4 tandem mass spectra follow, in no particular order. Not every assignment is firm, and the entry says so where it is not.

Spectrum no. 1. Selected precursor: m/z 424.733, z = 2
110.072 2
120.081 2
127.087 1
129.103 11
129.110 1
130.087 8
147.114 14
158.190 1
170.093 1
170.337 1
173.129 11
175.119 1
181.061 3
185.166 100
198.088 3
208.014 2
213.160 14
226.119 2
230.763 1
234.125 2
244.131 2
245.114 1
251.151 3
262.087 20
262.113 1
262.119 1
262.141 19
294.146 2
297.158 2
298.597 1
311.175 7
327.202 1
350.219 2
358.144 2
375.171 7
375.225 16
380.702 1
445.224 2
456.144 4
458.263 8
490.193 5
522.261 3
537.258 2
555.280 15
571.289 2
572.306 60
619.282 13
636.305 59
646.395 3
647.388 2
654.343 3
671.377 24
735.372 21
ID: LVNM[Oxidation]LDK - 0.50; alternatively IVNM[Oxidation]LDK - 0.50
Ion assignments under the best match:
147.114,y(1)
262.141,y(2)
375.225,y(3)
522.261,y(4)
636.305,y(5)
735.372,y(6)
213.160,b(2)
327.202,b(3)
129.103,y(1)-H2O
130.087,y(1)-NH3
244.131,y(2)-H2O
245.114,y(2)-NH3
458.263,y(4)-CH4SO
572.306,y(5)-CH4SO
619.282,y(5)-NH3
671.377,y(6)-CH4SO
185.166,a(2)
262.087,internal NM[Oxidation]
375.171,internal NM[Oxidation]L

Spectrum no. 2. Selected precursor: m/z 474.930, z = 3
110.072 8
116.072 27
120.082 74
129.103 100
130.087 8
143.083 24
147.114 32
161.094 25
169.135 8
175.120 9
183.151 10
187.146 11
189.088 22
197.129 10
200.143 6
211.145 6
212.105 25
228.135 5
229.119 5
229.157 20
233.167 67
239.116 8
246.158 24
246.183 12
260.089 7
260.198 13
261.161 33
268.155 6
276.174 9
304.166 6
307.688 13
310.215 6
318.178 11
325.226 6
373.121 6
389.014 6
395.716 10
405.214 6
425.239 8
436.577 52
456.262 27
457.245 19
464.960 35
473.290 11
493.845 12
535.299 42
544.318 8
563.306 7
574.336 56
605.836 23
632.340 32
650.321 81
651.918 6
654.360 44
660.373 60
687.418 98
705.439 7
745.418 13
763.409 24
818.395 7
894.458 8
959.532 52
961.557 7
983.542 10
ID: STFKPVIDGSMLK - 0.90
Matched intensity: 40% | Order not shown by the fragments: S1-T2, P5-V6, G9-M11
Ion assignments:
147.114,y(1)
260.198,y(2)
535.299,y(5)
268.155,y(5)²⁺
650.321,y(6)
763.409,y(7)
959.532,y(9)
544.318,y(10)²⁺
189.088,b(2)
660.373,b(6)
129.103,y(1)-H2O
130.087,y(1)-NH3
161.094,a(2)
260.089,internal DGS
310.215,internal PVI
325.226,internal KPV
120.082,imm(F)

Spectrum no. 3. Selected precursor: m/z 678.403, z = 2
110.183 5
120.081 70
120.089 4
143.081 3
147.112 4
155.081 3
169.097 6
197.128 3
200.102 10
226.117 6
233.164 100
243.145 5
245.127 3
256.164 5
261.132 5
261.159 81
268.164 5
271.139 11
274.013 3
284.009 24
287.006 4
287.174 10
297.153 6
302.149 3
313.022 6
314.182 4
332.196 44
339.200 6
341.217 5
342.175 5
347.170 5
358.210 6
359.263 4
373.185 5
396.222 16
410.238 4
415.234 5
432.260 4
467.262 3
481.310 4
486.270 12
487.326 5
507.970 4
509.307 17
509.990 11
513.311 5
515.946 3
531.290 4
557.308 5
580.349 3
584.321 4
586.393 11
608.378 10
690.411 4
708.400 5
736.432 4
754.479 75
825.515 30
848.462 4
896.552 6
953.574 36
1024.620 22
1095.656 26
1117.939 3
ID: FLAAGAAPAVQLVK - 0.99
Matched intensity: 78% | From protein: RNA polymerase II-associated protein 1 (RPAP1, Q9BWH6) | Order not shown by the fragments: F1-L2, P8-A9, L12-V13
Ion assignments:
147.112,y(1)
359.263,y(3)
487.326,y(4)
586.393,y(5)
754.479,y(7)
825.515,y(8)
896.552,y(9)
953.574,y(10)
1024.620,y(11)
1095.656,y(12)
261.159,b(2)
332.196,b(3)
531.290,b(6)
243.145,b(2)-H2O
314.182,b(3)-H2O
584.321,b(7)-H2O
233.164,a(2)
143.081,internal AA
169.097,internal AP
200.102,internal AAG
256.164,internal LAA
268.164,internal PAV
271.139,internal AAGA
297.153,internal GAAP
339.200,internal APAV
341.217,internal VQL
396.222,internal PAVQ
509.307,internal PAVQL
608.378,internal PAVQLV
120.081,imm(F)

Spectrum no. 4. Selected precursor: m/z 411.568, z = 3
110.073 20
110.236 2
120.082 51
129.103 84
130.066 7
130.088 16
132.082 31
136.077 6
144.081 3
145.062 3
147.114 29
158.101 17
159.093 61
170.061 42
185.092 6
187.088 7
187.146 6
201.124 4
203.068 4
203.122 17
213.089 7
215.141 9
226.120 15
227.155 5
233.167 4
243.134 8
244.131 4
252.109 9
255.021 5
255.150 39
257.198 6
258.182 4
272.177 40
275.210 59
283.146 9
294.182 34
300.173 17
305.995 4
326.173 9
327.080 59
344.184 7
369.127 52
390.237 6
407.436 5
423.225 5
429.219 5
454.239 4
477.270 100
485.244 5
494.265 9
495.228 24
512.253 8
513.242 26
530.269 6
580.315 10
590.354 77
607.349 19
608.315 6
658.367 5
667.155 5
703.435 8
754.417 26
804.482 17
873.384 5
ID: WIETILSDKK - 0.99
Matched intensity: 46% | From protein: CMP-N-acetylneuraminate-beta-galactosamide-alpha-2,3-sialyltransferase 4 (ST3GAL4, Q11206) | Order not shown by the fragments: W1-I2
Ion assignments:
147.114,y(1)
275.210,y(2)
390.237,y(3)
477.270,y(4)
590.354,y(5)
703.435,y(6)
804.482,y(7)
300.173,b(2)
429.219,b(3)
530.269,b(4)
129.103,y(1)-H2O
130.088,y(1)-NH3
257.198,y(2)-H2O
258.182,y(2)-NH3
512.253,b(4)-H2O
272.177,a(2)
326.173,internal IET-H2O
344.184,internal IET
159.093,imm(W)

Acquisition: The sample under study is from Homo sapiens. Fragmentation was done with HCD.